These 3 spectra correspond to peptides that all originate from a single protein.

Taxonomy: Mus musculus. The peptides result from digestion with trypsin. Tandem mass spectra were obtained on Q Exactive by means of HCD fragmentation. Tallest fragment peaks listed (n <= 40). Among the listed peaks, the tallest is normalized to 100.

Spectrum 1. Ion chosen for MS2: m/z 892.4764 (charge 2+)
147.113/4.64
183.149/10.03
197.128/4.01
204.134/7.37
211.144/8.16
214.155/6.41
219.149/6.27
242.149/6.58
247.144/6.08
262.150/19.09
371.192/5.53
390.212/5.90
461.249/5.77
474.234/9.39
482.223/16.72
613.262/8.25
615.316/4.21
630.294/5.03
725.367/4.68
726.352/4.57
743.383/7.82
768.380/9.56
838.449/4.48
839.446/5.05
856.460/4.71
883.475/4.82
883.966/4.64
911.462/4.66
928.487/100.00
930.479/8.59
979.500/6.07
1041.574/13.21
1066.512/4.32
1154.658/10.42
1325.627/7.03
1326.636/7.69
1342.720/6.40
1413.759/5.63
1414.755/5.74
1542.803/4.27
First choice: QLEAGMLIPPFIPDSR (99%)
Assignments: y_2 +SR 262.150; y_4 +PD 474.234; y_8 928.487; y_9 +I 1041.574; y_10 +L 1154.658; y_12 +GM 1342.720; y_13 +A 1413.759; y_14 +E 1542.803; b_2 +QL 242.149; b_3 +E 371.192; b_6 +AGM 630.294; b_7 +L 743.383; b_8 +I 856.460; y_8-NH3 911.462; b_5-NH3 482.223; b_6-NH3 613.262; b_7-H2O 725.367; b_7-NH3 726.352; b_8-H2O 838.449; b_8-NH3 839.446; a_2 214.155; p-H2O++ 883.475; p-NH3++ 883.966; internal-IP-CO 183.149; internal-IP 211.144; y_13 M+1 1414.755

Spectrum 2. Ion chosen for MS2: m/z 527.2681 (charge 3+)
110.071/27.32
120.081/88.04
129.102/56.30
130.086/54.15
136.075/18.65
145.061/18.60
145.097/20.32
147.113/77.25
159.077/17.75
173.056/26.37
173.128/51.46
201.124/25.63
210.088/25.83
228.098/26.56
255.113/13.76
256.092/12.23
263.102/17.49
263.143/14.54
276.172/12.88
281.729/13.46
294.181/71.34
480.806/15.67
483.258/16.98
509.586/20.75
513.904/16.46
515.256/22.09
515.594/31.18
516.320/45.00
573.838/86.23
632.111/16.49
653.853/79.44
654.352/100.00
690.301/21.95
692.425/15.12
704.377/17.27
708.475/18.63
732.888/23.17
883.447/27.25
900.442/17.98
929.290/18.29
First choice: DGTC(+57.02)DALRANVLFK (99%)
Assignments: y_1 +K 147.113; y_2 +F 294.181; y_8++ 480.806; y_9++ +A 516.320; y_10++ +D 573.838; y_11++ +C(+57.02) 653.853; y_12++ +T 704.377; y_13++ +G 732.888; b_2 +DG 173.056; y_1-H2O 129.102; y_1-NH3 130.086; y_2-H2O 276.172; b_3-H2O 256.092; a_2 145.061; internal-GT 159.077; imm F 120.081; y_11++ M+1 654.352

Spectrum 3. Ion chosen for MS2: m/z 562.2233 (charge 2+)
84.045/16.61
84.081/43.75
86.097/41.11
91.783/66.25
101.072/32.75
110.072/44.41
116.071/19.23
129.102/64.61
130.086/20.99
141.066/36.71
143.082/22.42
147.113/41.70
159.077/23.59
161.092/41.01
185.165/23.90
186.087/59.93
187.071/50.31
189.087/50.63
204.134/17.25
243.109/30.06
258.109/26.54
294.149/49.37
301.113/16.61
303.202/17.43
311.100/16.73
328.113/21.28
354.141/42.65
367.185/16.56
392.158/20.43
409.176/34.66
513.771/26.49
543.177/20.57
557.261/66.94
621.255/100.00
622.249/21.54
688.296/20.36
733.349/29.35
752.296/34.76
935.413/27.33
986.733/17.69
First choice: ADGQMPDDM(+15.99)K (99%)
Assignments: y_1 +K 147.113; y_2 +M(+15.99) 294.149; y_3 +D 409.176; y_5 +PD 621.255; y_6 +M 752.296; b_2 +AD 187.071; y_1-H2O 129.102; y_1-NH3 130.086; y_5-CH4SO 557.261; y_6-CH4SO 688.296; b_4-H2O 354.141; a_2 159.077; internal-DGQ 301.113; internal-PDD 328.113; imm Q-NH3 84.045; imm K-NH3 84.081; imm Q 101.072

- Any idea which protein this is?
  Rhodopsin kinase GRK1 (Grk1, Q9WVL4).

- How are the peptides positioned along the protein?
  DGTCDALRANVLFK (443-456), QLEAGMLIPPFIPDSR (462-477), ADGQMPDDMK (536-545).

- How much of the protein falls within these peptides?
  They cover 7% of the protein, 40 of its 564 residues.